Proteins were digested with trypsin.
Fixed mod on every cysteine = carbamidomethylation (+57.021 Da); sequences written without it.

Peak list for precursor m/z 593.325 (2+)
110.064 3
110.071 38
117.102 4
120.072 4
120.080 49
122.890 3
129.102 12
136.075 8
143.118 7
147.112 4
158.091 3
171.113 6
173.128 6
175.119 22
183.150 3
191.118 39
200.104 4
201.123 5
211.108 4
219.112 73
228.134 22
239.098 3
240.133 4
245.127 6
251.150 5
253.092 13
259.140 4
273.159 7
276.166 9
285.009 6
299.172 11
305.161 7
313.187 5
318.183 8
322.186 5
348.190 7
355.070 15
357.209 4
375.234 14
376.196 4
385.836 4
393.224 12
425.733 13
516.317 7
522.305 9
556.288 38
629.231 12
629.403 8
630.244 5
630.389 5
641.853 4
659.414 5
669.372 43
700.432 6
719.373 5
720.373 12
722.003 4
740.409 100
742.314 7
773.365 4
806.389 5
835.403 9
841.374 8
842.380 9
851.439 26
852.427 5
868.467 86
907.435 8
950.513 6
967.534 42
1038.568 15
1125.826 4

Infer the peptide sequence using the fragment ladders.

The precursor ion (m/z 593.325, charge 2+) has a neutral mass of 1184.635 Da.

y fragments, read from the C-terminus, starting with one water and one proton (19.018):
y1 175.119: +156.101 = R
y2 322.186: +147.067 = F
y3 393.224: +71.038 = A
y4 556.288: +163.064 = Y
y5 669.372: +113.084 = L/I
y6 740.409: +71.037 = A
y7 868.467: +128.058 = Q
y8 967.534: +99.067 = V
y9 1038.568: +71.034 = A
Beyond the last y ion, up to the whole peptide (MH+): 147.07 = F

In the b series, reading runs from the N-terminus and begins at a proton (1.007):
b2 219.112: +218.105 = a gap that could be A + F
b3 318.183: +99.071 = V

Answer: the peptide is FAVQAIYAFR, with calculated mass 1184.634 Da. These steps cannot tell L from I.

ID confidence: 99%
Ions assigned:
740.409,y6
868.467,y7
219.112,b2
120.080,Imm-F
669.372,y5
967.534,y8
191.118,a2
556.288,y4
851.439,y7-NH3
175.119,y1
228.134,int. VQ
1038.568,y9
393.224,y3
299.172,int. AVQ
136.075,Imm-Y
318.183,b3
305.161,y2-NH3
143.118,int. AV-CO
348.190,int. AIY
950.513,y8-NH3
171.113,int. AV
313.187,int. QAI
322.186,y2
200.104,int. QA
376.196,y3-NH3
158.091,y1-NH3